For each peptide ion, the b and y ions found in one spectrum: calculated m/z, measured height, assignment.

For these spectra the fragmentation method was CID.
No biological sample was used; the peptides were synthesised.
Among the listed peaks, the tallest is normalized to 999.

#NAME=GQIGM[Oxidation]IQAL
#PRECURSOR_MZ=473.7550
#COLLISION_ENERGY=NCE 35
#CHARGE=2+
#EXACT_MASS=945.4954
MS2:
186.087 : 150 "b2", 203.139 : 260 "y2", 299.171 : 180 "b3", 331.198 : 270 "y3", 356.193 : 60 "b4"
444.282 : 999 "y4", 503.228 : 969 "b5", 591.317 : 70 "y5", 616.312 : 400 "b6", 648.339 : 410 "y6"
744.371 : 539 "b7", 761.423 : 50 "y7", 815.408 : 569 "b8"

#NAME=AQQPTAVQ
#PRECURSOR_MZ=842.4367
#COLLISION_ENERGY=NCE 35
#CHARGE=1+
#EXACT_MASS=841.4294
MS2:
515.282 : 350 "y5", 526.262 : 20 "b5", 597.299 : 280 "b6", 643.341 : 110 "y6", 696.367 : 999 "b7"

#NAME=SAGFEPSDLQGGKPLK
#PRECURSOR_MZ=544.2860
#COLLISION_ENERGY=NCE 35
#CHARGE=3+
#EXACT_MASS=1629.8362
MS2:
159.076 : 10 "b2", 363.166 : 20 "b4", 492.209 : 50 "b5", 570.325 : 220 "y11++", 634.846 : 180 "y12++"
708.380 : 80 "y13++", 736.891 : 999 "y14++", 772.409 : 10 "y15++"

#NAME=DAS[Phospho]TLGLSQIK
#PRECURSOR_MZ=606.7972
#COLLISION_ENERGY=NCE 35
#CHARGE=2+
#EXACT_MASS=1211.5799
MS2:
187.071 : 30 "b2", 260.197 : 70 "y2", 354.070 : 30 "b3", 388.255 : 120 "y3", 455.117 : 80 "b4"
475.287 : 889 "y4", 513.765 : 110 "y9++", 549.284 : 999 "y10++", 568.201 : 160 "b5", 588.372 : 400 "y5"
625.223 : 40 "b6", 645.393 : 789 "y6", 738.307 : 100 "b7", 758.477 : 160 "y7", 825.339 : 30 "b8"
859.525 : 50 "y8", 953.398 : 50 "b9", 1026.523 : 70 "y9", 1066.482 : 140 "b10"

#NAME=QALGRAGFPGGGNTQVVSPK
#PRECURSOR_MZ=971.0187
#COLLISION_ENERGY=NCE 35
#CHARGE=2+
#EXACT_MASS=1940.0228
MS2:
313.187 : 42 "b3", 331.198 : 380 "y3", 370.208 : 14 "b4", 430.266 : 183 "y4", 493.767 : 14 "y10++"
522.278 : 28 "y11++", 526.310 : 98 "b5", 529.334 : 155 "y5", 535.281 : 14 "b12++", 570.804 : 42 "y12++"
592.302 : 28 "b13++", 597.347 : 84 "b6", 642.826 : 113 "b14++", 644.338 : 28 "y13++", 654.368 : 113 "b7"
657.393 : 98 "y6", 706.855 : 141 "b15++", 708.367 : 56 "y15++", 756.389 : 281 "b16++", 758.441 : 113 "y7"
786.418 : 84 "y16++", 801.437 : 999 "b8", 805.924 : 127 "b17++", 814.929 : 155 "y17++", 849.440 : 155 "b18++"
871.471 : 281 "y18++", 872.484 : 98 "y8", 897.966 : 281 "b19++", 898.489 : 211 "b9", 906.989 : 239 "y19++"
929.505 : 70 "y9", 955.511 : 84 "b10", 986.527 : 56 "y10", 1012.532 : 84 "b11", 1043.548 : 84 "y11"
1069.554 : 84 "b12", 1140.601 : 999 "y12", 1183.597 : 113 "b13", 1284.644 : 113 "b14", 1287.669 : 84 "y13"
1344.691 : 169 "y14", 1412.703 : 267 "b15", 1415.728 : 127 "y15", 1511.771 : 338 "b16", 1610.840 : 746 "b17"
1628.850 : 42 "y17", 1697.872 : 520 "b18", 1794.925 : 14 "b19"

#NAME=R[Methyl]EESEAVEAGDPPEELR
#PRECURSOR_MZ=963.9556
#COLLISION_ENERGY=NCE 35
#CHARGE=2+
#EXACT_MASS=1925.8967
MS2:
645.284 : 10 "b5", 740.394 : 949 "y6", 944.432 : 20 "b8", 1187.517 : 999 "b11"

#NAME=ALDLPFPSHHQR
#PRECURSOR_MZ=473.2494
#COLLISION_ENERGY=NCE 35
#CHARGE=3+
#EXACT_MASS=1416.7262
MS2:
185.128 : 80 "b2", 300.155 : 100 "b3", 381.194 : 20 "y6++", 413.239 : 120 "b4", 454.728 : 50 "y7++"
503.254 : 659 "y8++", 559.796 : 120 "y9++", 617.310 : 999 "y10++", 673.852 : 10 "y11++"